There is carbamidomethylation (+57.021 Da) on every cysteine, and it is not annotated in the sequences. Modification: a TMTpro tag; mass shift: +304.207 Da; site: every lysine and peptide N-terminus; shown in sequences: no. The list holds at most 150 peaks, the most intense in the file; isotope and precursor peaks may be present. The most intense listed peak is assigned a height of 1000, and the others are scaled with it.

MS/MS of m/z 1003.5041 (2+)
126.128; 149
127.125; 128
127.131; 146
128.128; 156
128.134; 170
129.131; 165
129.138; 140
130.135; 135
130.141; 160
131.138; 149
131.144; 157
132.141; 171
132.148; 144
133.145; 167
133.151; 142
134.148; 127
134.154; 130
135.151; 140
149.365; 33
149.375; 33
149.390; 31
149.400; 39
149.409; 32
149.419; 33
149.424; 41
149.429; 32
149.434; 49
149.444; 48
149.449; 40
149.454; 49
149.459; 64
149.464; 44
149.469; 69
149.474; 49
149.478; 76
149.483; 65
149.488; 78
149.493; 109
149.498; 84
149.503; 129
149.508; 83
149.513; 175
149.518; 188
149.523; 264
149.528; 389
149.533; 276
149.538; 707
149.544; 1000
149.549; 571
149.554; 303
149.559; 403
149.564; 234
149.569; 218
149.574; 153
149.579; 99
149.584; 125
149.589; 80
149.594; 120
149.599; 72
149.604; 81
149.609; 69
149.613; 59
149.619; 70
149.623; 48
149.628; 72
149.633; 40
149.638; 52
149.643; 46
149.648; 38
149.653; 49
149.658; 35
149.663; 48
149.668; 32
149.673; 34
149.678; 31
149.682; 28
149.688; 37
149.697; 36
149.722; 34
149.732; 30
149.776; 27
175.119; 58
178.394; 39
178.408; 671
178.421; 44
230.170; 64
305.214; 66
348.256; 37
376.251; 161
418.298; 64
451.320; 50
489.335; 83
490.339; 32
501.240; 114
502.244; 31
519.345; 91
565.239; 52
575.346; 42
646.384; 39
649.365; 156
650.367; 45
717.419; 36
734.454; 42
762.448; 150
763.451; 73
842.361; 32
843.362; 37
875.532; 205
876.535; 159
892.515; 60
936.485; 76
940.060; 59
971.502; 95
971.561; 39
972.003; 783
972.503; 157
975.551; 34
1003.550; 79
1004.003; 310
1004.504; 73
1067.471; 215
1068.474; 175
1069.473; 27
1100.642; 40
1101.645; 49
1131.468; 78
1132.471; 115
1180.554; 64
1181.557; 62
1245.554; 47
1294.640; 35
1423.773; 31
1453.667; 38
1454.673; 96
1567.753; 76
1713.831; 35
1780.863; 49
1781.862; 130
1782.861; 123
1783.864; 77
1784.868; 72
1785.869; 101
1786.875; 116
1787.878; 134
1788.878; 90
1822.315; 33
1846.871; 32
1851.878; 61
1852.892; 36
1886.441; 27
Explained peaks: 175.119 = y1 +R, 565.239 = y4 +M(+15.99)NE, 1131.468 = y9, 376.251 = b1 +A, 489.335 = b2 +L, 649.365 = b3 +C, 762.448 = b4 +I, 875.532 = b5 +L, 1100.642 = b7 +PQ, 501.240 = y4-CH4SO, 842.361 = y7-CH4SO, 1067.471 = y9-CH4SO, 1180.554 = y10-CH4SO, 1453.667 = y12-CH4SO, 348.256 = a1, 734.454 = a4, 971.502 = p-CH4SO^2, 305.214 = whole tag, 126.128 = reporter, 127.125 = reporter, 127.131 = reporter, 128.128 = reporter, 128.134 = reporter, 129.131 = reporter, 129.138 = reporter, 130.135 = reporter, 130.141 = reporter, 131.138 = reporter, 131.144 = reporter, 132.141 = reporter, 132.148 = reporter, 133.145 = reporter, 133.151 = reporter, 134.148 = reporter, 134.154 = reporter, 135.151 = reporter, 490.339 = b2 13C, 502.244 = y4-CH4SO 13C, 650.367 = b3 13C, 763.451 = b4 13C, 876.535 = b5 13C, 1068.474 = y9-CH4SO 13C, 1069.473 = y9-CH4SO 13C2, 1101.645 = b7 13C, 1181.557 = y10-CH4SO 13C
Matches:
1) ALCILPQPEDM(+15.99)NER (moderate)

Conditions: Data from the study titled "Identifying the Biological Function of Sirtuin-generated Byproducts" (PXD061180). Species of origin: Homo sapiens. Sample conditions: strain: HCT116; material: cell lysate; extract: soluble fraction after 48-58 °C heat gradient; multiplexed treatments: water control, O-acetyl-ADP-ribose, ADP-ribose, nicotinamide, NAD, AMP (1 mM each). The proteins underwent trypsin digestion. The instrument in this experiment was Orbitrap Fusion Lumos; ions were fragmented by HCD.